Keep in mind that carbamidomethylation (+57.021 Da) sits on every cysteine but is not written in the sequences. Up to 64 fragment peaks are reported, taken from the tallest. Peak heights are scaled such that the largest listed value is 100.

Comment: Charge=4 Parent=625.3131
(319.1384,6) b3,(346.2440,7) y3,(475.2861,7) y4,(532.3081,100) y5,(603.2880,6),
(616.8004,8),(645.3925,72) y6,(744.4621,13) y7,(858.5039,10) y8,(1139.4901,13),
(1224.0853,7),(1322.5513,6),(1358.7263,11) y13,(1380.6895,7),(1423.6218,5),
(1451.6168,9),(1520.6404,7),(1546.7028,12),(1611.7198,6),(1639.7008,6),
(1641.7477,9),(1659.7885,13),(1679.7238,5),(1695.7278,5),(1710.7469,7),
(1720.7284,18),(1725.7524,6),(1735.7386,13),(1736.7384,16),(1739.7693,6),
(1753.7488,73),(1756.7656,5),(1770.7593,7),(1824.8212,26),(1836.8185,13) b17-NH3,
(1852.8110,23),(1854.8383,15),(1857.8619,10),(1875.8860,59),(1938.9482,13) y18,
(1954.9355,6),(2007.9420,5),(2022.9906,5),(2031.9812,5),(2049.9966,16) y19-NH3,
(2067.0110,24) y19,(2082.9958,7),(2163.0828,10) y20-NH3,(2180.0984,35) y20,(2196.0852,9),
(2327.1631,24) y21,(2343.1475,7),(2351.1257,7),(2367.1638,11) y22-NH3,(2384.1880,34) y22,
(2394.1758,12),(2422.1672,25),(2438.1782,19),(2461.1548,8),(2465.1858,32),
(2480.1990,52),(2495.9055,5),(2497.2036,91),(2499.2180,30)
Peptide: NGFIQSLKDDPSQSTNVLGEAKK + a sodium ion in place of a proton (+21.982 Da) (site open) (confidence 0.90)
Source protein: Immunoglobulin G-binding protein A (spa, P38507)
Measured neutral mass: 2497.223 Da

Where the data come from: The specimen is from Homo sapiens. Recorded for this sample: strain: Caco-2; material: cells. Proteolytic enzyme: trypsin. The peptides were measured on Q Exactive. Processing: isotope clusters collapsed and converted to charge 1; other peaks left as measured.